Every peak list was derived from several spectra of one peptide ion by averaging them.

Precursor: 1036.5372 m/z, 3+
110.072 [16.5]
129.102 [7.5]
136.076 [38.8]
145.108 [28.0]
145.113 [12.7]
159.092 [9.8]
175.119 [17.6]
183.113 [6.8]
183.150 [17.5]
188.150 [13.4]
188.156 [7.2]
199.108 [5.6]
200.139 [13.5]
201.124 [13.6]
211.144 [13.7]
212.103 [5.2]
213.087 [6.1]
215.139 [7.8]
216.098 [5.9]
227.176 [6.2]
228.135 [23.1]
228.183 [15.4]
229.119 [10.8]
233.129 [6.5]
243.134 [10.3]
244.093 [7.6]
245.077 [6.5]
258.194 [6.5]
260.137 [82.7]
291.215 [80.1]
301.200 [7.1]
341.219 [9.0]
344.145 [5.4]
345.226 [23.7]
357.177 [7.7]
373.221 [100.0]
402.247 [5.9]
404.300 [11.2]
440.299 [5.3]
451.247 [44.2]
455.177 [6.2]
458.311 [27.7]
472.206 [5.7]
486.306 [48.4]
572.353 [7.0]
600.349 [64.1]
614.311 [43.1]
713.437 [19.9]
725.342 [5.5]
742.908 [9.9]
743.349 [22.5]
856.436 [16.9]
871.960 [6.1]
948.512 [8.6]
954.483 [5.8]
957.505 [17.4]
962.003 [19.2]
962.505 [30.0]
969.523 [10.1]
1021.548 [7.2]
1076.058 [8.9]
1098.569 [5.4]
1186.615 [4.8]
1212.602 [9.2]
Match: (+144.10)-DLINLEDLDYQFK(+144.10)NELLEYC(+57.02)K(+144.10), confident, 99%
Modified residues: an iTRAQ 4-plex tag on the N-terminus, an iTRAQ 4-plex tag on K13, carbamidomethylation on C20 and an iTRAQ 4-plex tag on K21
Calculated monoisotopic mass: 3106.5898 Da
Share of listed intensity explained: 80%
Source protein: Serine-repeat antigen protein 6 (SERA6, Q9TY96)
Protein's organism: Plasmodium falciparum
Order not shown by the fragments: E6-D7, L8-D9, Y10-F12
Marked peaks: 136.076 (Y immonium) | 145.108 (tag ion) | 200.139 (internal IN-CO) | 201.124 (internal DL-CO) | 215.139 (internal LE-CO) | 216.098 (internal NE-CO) | 227.176 (internal LI) | 228.135 (internal IN) | 229.119 (internal DL) | 243.134 (internal LE) | 244.093 (internal NE) | 245.077 (internal ED) | 260.137 (b1+) | 291.215 (y1+) | 341.219 (internal LIN) | 344.145 (internal DLD) | 345.226 (a2+) | 357.177 (internal NLE) | 373.221 (b2+) | 451.247 (y2+) | 458.311 (a3+) | 472.206 (internal NLED) | 486.306 (b3+) | 572.353 (a4+) | 600.349 (b4+) | 614.311 (y3+) | 713.437 (b5+) | 725.342 (y4-H2O+) | 742.908 (y9++) | 743.349 (y4+) | 856.436 (y5+) | 871.960 (y11-NH3++) | 948.512 (b13++) | 957.505 (b7+) | 962.003 (y12++) | 962.505 (y12++ iso1) | 969.523 (y6+) | 1076.058 (y14++) | 1098.569 (y7+) | 1212.602 (y8+)

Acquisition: The specimen is from Plasmodium falciparum. Frag. method: HCD.